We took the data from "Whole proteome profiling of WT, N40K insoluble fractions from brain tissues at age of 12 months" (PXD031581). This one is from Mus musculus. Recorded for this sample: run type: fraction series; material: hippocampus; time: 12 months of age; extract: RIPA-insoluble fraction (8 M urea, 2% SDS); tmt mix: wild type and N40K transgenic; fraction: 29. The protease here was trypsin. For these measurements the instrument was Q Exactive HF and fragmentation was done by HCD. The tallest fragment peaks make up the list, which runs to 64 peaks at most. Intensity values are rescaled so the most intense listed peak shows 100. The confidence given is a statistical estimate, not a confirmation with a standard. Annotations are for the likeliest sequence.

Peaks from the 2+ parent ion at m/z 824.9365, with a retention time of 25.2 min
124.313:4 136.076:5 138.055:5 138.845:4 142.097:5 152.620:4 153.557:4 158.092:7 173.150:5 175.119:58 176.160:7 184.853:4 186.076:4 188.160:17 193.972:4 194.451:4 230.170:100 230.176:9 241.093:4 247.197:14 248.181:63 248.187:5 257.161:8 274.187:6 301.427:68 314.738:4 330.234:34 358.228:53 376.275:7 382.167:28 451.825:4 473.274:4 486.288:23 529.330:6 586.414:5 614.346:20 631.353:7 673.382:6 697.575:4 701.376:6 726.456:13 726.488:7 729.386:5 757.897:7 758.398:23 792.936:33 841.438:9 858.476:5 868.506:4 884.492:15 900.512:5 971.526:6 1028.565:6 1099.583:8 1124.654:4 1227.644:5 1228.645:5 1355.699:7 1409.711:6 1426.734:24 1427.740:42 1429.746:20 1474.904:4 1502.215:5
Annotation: y1-NH3 (158.09) | y1 (175.12) | whole tag (230.17) | y2-NH3 (257.16) | y2 (274.19) | a1 (330.23) | b1 (358.23) | b2 (486.29) | b3 (614.35) | y6 (631.35) | a4 (673.38) | b4 (701.38) | b5 (758.40) | precursor-CH4SO(2+) (792.94) | b6-CH4SO (841.44) | y9-CH4SO (884.49) | y10-CH4SO (971.53) | y11-CH4SO (1099.58) | y12-CH4SO (1227.64) | y12-CH4SO iso1 (1228.65)
Peptide candidates:
  (+229.16)-QQQSGM(+15.99)LGNSVVR 99%
Mods: a TMT 6/10/11-plex tag on the N-terminus and oxidation on M6 | Formula: C64[13C]4H118N21[15N]O23S | Precursor mass error: +1.2 ppm | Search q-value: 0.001 | Source protein: Dedicator of cytokinesis protein 9 (Dock9, Q8BIK4) | Position in protein: 1288-1300 | Taxon: Mus musculus | Neutral mass: 1647.858 Da